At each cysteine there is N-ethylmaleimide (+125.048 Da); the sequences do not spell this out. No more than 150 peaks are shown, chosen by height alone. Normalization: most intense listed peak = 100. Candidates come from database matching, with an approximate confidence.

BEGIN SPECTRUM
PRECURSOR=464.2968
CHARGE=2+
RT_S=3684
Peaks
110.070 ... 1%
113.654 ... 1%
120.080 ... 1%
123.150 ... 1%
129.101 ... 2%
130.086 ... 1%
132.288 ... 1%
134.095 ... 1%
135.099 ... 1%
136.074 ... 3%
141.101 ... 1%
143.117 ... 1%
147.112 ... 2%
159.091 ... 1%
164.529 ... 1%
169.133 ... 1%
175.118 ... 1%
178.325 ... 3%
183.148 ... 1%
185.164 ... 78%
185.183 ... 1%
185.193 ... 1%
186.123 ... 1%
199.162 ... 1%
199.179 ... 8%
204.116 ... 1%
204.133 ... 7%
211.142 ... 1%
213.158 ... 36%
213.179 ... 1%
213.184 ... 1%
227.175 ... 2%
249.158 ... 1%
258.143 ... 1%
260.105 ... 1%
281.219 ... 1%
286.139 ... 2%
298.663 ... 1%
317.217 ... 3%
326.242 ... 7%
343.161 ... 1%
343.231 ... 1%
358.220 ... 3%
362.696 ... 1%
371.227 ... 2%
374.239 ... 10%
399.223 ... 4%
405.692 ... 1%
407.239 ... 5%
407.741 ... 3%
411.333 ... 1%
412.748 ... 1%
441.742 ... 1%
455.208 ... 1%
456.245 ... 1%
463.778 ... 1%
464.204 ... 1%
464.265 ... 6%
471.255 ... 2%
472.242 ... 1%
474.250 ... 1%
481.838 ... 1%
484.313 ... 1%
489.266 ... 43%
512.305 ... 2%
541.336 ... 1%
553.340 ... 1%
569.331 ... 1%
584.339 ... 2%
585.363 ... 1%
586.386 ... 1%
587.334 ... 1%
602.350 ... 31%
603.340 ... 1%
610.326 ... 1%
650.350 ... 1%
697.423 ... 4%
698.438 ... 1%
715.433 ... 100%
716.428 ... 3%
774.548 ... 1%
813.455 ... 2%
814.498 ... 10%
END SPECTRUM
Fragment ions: 129.10 is y(1)-H2O, 130.09 is y(1)-NH3, 147.11 is y(1), 185.16 is a(2), 186.12 is y(2)-H2O, 199.18 is LI-CO internal, 204.13 is y(2), 213.16 is b(2), 227.18 is LI internal, 286.14 is IN[+0.9840]G internal, 317.22 is y(3), 326.24 is b(3), 343.16 is N[+0.9840]GIG internal, 358.22 is y(7)++, 374.24 is y(4), 399.22 is LIN[+0.9840]G internal, 472.24 is y(5)-NH3, 489.27 is y(5), 602.35 is y(6), 715.43 is y(7), 814.50 is y(8)
Top candidate: LVLIN[+0.9840]GIGK, confident, 99%
Calculated mass: 926.5801 Da
Bond coverage: 8 of 8
Stretches of unproven order: none

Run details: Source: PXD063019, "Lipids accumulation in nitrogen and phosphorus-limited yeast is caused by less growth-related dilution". The study's record names Yarrowia lipolytica and Rhodotorula toruloides. Recorded for this sample: strain: IFO0880; material: cells; method: label-free data-dependent acquisition, Orbitrap Fusion Lumos. For digestion, trypsin was used. Fragmentation mode: HCD.